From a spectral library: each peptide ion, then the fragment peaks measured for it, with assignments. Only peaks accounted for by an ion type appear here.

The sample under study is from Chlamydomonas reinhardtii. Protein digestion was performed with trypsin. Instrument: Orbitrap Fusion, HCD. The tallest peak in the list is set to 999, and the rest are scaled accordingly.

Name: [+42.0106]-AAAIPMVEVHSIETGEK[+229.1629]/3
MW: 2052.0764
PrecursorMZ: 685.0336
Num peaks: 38
110.071 48 imm. H
157.097 26 a2
185.092 702 b2
201.105 65 internal PM-CO
228.135 129 a3
229.102 117 internal PM
230.171 87 intact tag
256.129 999 b3
328.167 72 internal PMV
369.212 70 b4
376.276 222 y1
457.211 190 internal PMVE
505.319 50 y2
556.283 158 internal PMVEV
556.800 27 y8-NH3 2+
562.345 148 y3
565.305 122 y8 2+
614.844 55 y9 2+
663.389 181 y4
670.362 29 y10-H2O 2+
679.366 66 y10 2+
693.338 143 internal PMVEVH
728.895 106 y11 2+
774.423 39 y5-H2O
792.431 300 y5
794.421 53 y12 2+
833.935 118 y13-H2O 2+
842.944 667 y13 2+
899.497 36 y14 2+
905.520 189 y6
974.525 42 y7-H2O
992.546 461 y7
1111.589 45 y8-H2O
1129.607 451 y8
1228.675 96 y9
1357.710 67 y10
1456.799 26 y11
1530.756 28 b15-H2O
Assignment confidence: high, 99%